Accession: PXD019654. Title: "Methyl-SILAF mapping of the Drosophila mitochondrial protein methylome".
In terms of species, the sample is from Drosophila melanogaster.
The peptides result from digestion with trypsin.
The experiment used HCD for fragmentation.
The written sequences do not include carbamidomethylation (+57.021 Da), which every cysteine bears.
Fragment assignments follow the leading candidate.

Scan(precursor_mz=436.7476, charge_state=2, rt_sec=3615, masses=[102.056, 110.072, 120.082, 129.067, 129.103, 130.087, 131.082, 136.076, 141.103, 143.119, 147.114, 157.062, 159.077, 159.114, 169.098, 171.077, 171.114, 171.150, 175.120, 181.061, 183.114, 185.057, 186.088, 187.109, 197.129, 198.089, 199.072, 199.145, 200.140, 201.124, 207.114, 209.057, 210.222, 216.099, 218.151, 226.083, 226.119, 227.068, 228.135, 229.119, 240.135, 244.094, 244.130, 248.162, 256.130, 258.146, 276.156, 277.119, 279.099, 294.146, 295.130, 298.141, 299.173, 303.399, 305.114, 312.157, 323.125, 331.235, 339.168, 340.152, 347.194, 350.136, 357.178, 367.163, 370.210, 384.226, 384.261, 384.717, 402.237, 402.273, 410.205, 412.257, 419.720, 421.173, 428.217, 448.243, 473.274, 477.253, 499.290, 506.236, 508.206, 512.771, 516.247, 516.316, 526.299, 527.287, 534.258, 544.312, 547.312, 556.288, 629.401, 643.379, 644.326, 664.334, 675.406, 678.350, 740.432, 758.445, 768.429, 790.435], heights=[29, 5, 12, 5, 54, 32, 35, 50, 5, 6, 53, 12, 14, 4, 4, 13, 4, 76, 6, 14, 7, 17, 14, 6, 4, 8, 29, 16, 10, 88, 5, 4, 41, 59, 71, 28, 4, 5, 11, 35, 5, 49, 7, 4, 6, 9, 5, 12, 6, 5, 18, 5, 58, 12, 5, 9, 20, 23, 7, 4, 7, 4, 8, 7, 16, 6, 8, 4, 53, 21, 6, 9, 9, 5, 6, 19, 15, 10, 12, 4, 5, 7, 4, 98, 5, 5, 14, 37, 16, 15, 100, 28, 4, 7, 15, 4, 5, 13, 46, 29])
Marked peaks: 629.401 [y6], 516.316 [y5], 201.124 [y2-NH3], 218.151 [y2], 216.099 [a2], 299.173 [internal-INA], 129.103 [y1-H2O], 147.114 [y1], 244.094 [b2], 130.087 [y1-NH3], 102.056 [Imm-E], 226.083 [b2-H2O], 331.235 [y3], 402.273 [y4], 370.210 [internal-NAIA], 758.445 [y7], 499.290 [y5-NH3], 200.140 [y2-H2O], 412.257 [internal-INAI], 357.178 [b3], 384.261 [y4-H2O], 339.168 [b3-H2O], 428.217 [internal-EINA], 227.068 [b2-NH3], 740.432 [y7-H2O], 340.152 [b3-NH3]
Peptide call: NEINAIAK
Match confidence: 0.99
Elemental formula: C37H65N11O13; Precursor mass error: +4.9 ppm; Bond coverage: 7 of 7; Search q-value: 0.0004; Protein match: MICOS complex subunit Mic60 (Mitofilin, P91928); Location: 575-582; Stretches of unproven order: none
Apparently also in the isolation window: VVSAYDKVTAEK (3+, m/z 437.24): 199.145 [b2], 276.156 [y2], 347.194 [y3], 448.243 [y4], 547.312 [y5], 675.406 [y6], 790.435 [y7]